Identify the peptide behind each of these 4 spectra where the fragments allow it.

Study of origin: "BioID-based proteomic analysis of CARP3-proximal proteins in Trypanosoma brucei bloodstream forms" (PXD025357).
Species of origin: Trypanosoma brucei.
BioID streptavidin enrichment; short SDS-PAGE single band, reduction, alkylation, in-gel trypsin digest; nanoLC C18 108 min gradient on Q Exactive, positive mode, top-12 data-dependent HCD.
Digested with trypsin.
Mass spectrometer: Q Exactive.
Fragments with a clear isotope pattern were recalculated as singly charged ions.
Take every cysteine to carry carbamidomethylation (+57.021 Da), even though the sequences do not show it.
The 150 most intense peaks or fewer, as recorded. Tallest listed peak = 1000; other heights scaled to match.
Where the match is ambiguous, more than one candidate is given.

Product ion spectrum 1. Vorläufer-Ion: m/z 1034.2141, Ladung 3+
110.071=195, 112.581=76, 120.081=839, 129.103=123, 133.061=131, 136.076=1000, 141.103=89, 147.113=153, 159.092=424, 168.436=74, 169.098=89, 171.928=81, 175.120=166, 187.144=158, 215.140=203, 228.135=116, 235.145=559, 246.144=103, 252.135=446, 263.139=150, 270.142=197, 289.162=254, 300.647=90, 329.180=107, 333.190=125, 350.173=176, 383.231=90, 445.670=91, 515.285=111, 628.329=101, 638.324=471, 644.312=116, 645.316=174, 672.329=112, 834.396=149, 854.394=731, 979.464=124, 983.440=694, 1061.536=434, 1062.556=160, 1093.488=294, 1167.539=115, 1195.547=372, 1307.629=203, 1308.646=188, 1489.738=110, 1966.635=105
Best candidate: none found
Measured neutral mass: 3099.620 Da

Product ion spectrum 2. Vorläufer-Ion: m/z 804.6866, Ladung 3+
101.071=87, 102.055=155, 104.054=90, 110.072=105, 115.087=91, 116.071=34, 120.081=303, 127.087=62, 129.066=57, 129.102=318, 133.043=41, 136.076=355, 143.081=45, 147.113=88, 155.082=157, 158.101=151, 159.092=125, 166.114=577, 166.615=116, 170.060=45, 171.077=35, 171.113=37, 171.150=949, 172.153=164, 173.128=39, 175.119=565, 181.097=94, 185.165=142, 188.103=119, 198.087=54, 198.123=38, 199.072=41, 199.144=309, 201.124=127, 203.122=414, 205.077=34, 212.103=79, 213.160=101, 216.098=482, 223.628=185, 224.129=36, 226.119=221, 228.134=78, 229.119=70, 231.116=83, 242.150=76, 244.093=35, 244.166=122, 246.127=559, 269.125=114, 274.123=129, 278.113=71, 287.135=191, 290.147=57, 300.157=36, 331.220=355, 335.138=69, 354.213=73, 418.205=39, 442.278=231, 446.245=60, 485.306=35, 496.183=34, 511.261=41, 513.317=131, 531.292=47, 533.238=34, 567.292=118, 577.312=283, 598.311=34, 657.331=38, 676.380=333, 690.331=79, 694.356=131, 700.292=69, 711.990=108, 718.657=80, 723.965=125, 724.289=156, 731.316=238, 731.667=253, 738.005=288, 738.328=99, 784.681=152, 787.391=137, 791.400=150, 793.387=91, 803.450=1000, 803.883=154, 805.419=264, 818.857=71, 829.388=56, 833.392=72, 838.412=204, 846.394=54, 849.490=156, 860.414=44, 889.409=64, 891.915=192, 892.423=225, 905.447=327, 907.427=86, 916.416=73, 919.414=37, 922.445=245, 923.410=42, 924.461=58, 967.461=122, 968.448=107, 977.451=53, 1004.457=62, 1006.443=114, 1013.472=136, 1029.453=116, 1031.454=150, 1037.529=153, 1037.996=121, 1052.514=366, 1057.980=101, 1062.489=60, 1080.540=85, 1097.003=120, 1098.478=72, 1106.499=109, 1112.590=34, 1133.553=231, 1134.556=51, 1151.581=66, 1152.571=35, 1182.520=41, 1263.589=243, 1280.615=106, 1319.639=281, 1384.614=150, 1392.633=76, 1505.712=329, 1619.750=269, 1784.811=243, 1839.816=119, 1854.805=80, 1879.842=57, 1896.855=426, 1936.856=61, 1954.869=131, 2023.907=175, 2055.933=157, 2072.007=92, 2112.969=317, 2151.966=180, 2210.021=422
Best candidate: no confident match
Measured neutral mass: 2411.038 Da

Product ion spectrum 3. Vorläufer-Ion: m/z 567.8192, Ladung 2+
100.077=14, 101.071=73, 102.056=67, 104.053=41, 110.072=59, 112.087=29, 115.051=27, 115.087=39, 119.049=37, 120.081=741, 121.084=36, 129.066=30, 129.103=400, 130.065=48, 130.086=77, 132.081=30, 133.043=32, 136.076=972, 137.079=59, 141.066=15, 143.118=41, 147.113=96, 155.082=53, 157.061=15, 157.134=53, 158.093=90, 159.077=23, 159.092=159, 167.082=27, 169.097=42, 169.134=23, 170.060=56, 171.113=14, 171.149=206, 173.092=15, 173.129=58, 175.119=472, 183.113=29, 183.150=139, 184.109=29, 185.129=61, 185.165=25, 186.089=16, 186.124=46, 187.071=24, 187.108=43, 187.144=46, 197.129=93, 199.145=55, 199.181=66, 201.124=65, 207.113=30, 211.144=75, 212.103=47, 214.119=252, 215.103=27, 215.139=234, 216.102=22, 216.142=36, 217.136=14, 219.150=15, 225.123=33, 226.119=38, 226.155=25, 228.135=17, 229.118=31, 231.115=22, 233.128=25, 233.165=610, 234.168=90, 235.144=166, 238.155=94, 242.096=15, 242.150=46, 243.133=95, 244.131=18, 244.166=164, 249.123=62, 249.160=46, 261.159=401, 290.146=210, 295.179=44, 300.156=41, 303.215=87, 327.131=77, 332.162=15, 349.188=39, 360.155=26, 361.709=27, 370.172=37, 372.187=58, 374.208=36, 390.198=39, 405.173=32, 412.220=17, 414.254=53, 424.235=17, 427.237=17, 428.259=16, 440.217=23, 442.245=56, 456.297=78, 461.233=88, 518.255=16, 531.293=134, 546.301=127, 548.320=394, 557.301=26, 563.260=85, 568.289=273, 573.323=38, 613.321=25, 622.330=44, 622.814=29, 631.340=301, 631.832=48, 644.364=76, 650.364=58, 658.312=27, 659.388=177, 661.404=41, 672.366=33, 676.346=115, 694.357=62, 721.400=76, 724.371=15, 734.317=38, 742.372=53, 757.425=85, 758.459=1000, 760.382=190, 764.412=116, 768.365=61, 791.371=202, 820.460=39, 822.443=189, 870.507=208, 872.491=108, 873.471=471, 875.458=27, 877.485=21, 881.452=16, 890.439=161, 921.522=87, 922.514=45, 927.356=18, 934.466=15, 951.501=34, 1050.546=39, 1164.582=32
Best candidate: GGVYPIPLYR
Posterior probability: 80%
Measured neutral mass: 1133.624 Da
Labelled peaks: 112.087 = immonium R-NH3; 115.051 = b2+; 136.076 = immonium Y; 137.079 = immonium Y iso1; 158.093 = y1-NH3+; 175.119 = y1+; 186.124 = a3+; 214.119 = b3+; 374.208 = internal-YPI; 531.293 = y4-NH3+; 548.320 = y4+; 661.404 = y5+; 758.459 = y6+; 921.522 = y7+

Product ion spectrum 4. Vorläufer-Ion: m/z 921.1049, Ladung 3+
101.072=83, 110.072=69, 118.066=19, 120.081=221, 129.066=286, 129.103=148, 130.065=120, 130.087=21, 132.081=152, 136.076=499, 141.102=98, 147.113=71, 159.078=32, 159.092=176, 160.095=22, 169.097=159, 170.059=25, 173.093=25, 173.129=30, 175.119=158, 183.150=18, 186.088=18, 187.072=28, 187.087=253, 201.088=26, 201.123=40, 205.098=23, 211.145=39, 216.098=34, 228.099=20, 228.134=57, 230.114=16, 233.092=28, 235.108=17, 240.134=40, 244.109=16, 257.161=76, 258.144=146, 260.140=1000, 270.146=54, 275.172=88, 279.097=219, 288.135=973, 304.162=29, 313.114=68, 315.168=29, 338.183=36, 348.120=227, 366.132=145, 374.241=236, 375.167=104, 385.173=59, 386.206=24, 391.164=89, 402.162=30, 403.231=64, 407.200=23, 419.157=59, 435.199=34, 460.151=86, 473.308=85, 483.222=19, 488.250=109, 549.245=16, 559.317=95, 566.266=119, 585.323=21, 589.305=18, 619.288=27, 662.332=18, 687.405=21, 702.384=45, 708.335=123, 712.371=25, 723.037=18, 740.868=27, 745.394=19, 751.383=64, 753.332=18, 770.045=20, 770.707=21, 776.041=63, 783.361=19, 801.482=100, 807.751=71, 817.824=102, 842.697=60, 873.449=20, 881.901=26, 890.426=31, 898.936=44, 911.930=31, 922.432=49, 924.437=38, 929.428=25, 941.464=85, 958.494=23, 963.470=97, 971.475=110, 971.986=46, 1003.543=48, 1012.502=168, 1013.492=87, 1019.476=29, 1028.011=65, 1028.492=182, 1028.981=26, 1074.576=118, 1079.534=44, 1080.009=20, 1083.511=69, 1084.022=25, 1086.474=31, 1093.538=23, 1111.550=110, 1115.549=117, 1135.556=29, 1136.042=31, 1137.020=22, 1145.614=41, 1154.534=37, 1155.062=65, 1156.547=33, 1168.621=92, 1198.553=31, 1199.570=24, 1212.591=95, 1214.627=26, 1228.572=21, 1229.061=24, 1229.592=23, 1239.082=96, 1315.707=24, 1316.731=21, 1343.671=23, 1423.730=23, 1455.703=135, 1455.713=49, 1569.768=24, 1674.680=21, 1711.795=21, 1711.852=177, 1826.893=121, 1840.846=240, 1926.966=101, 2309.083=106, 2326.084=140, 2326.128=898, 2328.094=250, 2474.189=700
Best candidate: unknown
Measured neutral mass: 2760.293 Da